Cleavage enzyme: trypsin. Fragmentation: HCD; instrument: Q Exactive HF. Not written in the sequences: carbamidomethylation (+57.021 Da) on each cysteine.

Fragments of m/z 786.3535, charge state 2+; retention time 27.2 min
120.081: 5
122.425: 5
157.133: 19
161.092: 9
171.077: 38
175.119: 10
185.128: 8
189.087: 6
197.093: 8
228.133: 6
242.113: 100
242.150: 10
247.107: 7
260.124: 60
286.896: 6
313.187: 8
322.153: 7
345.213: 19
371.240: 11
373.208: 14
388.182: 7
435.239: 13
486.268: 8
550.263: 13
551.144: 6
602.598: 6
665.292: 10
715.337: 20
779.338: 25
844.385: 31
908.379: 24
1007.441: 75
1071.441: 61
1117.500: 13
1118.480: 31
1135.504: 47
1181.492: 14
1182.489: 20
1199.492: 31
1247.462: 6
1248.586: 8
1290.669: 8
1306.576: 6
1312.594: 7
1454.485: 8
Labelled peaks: 175.119 y1+ | 322.153 y2+ | 435.239 y3+ | 550.263 y4+ | 665.292 y5+ | 779.338 y6+ | 908.379 y7+ | 1071.441 y8+ | 1199.492 y9+ | 1312.594 y10+ | 189.087 b2+ | 260.124 b3+ | 373.208 b4+ | 371.240 y3-CH4SO+ | 486.268 y4-CH4SO+ | 715.337 y6-CH4SO+ | 844.385 y7-CH4SO+ | 1007.441 y8-CH4SO+ | 1135.504 y9-CH4SO+ | 1181.492 y9-H2O+ | 1248.586 y10-CH4SO+ | 171.077 b2-H2O+ | 242.113 b3-H2O+ | 161.092 a2+ | 345.213 a4+ | 157.133 internal AI-CO | 185.128 internal AI | 242.150 internal IQ | 313.187 internal AIQ | 1182.489 y9-H2O+ M+1
Top hit: TSAIQYENDDIM[Oxidation]R [very strong, 99%]
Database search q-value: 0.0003